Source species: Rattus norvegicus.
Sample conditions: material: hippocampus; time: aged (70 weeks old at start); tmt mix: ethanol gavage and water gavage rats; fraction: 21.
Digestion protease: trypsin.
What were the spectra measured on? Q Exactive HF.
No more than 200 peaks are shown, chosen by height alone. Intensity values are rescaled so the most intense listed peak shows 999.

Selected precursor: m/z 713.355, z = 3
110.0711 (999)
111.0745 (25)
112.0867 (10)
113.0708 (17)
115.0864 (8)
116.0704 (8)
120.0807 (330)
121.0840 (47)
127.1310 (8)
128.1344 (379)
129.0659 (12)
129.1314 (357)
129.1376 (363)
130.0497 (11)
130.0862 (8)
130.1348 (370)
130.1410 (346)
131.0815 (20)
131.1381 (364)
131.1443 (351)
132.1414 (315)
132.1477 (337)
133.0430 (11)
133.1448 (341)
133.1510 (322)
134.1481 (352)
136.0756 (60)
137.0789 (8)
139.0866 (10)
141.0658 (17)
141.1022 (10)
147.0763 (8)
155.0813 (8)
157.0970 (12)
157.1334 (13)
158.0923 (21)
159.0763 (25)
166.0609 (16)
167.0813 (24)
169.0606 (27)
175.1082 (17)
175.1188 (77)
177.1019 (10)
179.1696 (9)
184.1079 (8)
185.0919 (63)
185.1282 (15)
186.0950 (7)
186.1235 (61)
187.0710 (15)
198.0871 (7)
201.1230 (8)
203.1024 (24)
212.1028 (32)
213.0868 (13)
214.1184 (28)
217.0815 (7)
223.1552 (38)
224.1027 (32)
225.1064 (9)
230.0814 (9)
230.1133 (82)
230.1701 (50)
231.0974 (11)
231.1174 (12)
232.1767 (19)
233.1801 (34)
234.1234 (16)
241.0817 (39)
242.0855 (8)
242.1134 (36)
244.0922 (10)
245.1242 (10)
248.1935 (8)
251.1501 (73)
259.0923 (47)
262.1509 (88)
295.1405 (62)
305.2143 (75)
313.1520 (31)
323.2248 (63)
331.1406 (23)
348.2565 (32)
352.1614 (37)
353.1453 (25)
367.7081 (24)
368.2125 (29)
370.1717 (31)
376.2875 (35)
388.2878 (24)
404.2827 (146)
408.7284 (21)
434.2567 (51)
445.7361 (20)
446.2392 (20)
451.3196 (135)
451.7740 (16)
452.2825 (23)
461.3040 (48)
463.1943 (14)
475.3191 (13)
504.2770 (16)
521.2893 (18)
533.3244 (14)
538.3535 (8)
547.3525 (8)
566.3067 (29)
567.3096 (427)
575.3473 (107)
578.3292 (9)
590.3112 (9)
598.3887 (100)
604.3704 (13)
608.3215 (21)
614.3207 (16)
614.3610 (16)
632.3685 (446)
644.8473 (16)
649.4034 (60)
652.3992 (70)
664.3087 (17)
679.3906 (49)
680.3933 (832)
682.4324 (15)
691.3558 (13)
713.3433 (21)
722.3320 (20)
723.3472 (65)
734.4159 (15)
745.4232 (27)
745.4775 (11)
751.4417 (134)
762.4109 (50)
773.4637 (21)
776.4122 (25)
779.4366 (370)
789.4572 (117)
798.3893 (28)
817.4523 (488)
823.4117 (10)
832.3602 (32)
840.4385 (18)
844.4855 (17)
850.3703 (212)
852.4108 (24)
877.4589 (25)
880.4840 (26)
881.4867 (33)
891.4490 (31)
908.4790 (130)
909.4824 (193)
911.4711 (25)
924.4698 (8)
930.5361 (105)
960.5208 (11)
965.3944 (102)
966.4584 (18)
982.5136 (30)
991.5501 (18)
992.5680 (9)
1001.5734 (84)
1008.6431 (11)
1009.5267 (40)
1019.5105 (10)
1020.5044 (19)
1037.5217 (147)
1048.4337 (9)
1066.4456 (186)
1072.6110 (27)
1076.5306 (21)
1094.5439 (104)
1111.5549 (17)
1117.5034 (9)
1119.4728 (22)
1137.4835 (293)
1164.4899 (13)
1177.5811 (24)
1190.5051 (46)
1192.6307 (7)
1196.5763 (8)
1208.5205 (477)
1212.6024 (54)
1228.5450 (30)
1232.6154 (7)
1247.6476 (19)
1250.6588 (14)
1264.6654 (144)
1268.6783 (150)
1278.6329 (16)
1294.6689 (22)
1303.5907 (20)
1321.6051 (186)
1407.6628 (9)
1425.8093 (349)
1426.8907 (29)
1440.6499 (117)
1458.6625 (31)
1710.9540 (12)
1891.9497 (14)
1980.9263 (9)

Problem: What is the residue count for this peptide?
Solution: Residue count: 16.

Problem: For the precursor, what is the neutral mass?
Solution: Using (m/z − 1.00728) × 3, the mass is 2137.043 Da.

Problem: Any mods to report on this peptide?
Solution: Yes, it has a TMTpro tag on the N-terminus and carbamidomethylation on C12.

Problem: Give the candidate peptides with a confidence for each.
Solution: (+304.21)-FDLHLAATDEGC(+57.02)LESR (prob. 99%)

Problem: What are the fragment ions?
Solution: 110.0711 -> imm. H; 111.0745 -> imm. H 13C; 112.0867 -> imm. R-NH3; 120.0807 -> imm. F; 121.0840 -> imm. F 13C; 127.1310 -> reporter; 128.1344 -> reporter; 129.1314 -> reporter; 129.1376 -> reporter; 130.1348 -> reporter; 130.1410 -> reporter; 131.1381 -> reporter; 131.1443 -> reporter; 132.1414 -> reporter; 132.1477 -> reporter; 133.0430 -> imm. C(cam); 133.1448 -> reporter; 133.1510 -> reporter; 134.1481 -> reporter; 157.1334 -> internal LA-CO; 158.0923 -> y(1)-NH3; 159.0763 -> internal EG-CO; 169.0606 -> internal EG-H2O; 175.1188 -> y(1); 185.1282 -> internal LA; 187.0710 -> internal EG; 217.0815 -> internal TD; 223.1552 -> internal LH-CO; 245.1242 -> y(2)-NH3; 251.1501 -> internal LH; 262.1509 -> y(2); 305.2143 -> cleaved tag; 331.1406 -> internal GC(+57.02)L; 352.1614 -> y(6)-H2O++; 452.2825 -> b(1); 504.2770 -> y(4); 567.3096 -> b(2); 578.3292 -> b(8)-H2O++; 644.8473 -> b(9)++; 652.3992 -> a(3); 664.3087 -> y(5); 680.3933 -> b(3); 789.4572 -> a(4); 817.4523 -> b(4); 832.3602 -> y(7)-H2O; 850.3703 -> y(7); 930.5361 -> b(5); 965.3944 -> y(8); 1001.5734 -> b(6); 1048.4337 -> y(9)-H2O; 1066.4456 -> y(9); 1072.6110 -> b(7); 1119.4728 -> y(10)-H2O; 1137.4835 -> y(10); 1190.5051 -> y(11)-H2O; 1208.5205 -> y(11); 1303.5907 -> y(12)-H2O; 1321.6051 -> y(12); 1440.6499 -> y(13)-H2O; 1458.6625 -> y(13)

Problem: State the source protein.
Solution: RCG34143 (Krt222, A6HIX3), residues 251 to 266.

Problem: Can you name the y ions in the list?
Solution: y1, y2, y4, y5, y7, y8, y9, y10, y11, y12 and y13.